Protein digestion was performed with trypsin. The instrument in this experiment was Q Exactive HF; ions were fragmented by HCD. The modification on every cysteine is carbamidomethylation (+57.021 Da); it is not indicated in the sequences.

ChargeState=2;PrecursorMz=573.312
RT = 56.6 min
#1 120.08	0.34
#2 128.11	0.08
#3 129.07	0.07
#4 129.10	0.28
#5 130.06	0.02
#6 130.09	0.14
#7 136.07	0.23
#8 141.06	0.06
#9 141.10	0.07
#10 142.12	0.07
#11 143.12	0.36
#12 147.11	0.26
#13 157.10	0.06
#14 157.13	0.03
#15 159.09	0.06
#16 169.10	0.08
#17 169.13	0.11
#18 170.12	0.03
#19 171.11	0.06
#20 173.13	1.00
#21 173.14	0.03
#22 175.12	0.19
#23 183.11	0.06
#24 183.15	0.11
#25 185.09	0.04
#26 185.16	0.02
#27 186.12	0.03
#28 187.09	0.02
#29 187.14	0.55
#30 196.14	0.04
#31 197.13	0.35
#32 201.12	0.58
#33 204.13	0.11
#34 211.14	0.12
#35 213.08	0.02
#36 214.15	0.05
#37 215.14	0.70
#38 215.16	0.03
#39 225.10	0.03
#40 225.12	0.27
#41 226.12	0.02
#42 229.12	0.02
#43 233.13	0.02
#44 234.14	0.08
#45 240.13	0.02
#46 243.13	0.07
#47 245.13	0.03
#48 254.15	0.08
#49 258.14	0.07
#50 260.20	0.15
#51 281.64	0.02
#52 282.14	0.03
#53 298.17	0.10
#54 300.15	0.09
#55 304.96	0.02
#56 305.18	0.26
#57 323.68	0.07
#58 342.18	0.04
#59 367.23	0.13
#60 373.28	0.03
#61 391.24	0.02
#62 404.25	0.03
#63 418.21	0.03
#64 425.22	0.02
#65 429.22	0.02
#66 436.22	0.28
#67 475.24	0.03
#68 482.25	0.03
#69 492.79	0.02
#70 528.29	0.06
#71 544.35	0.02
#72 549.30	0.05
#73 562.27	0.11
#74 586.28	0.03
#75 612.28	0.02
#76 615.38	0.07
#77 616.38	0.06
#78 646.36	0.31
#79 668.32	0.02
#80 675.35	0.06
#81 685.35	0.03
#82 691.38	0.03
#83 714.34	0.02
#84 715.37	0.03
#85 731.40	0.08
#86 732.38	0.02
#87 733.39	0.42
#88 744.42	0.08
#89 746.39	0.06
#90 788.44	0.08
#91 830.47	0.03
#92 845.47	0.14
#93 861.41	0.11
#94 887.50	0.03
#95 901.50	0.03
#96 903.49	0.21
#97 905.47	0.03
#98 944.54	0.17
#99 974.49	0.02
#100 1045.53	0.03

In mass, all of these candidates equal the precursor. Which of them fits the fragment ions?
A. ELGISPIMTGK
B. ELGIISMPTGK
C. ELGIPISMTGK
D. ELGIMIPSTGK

Choice A, ELGISPIMTGK. Matching the b and y ions to the spectrum gives 11 for A, 7 for B, 8 for C and 7 for D.

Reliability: 99%
Fragment annotation:
y1-H2O: 129.10
y1-NH3: 130.09
y1: 147.11
y2-H2O: 186.12
y2: 204.13
a2: 215.14
b2-H2O: 225.12
GIS-H2O internal: 240.13
b2: 243.13
GIS internal: 258.14
b3-H2O: 282.14
ISP internal: 298.17
b3: 300.15
y3: 305.18
y6++: 323.68
PIM internal: 342.18
y4-H2O: 418.21
SPIM internal: 429.22
y4: 436.22
b5-H2O: 482.25
y5: 549.30
y6: 646.36
y7: 733.39
y9: 903.49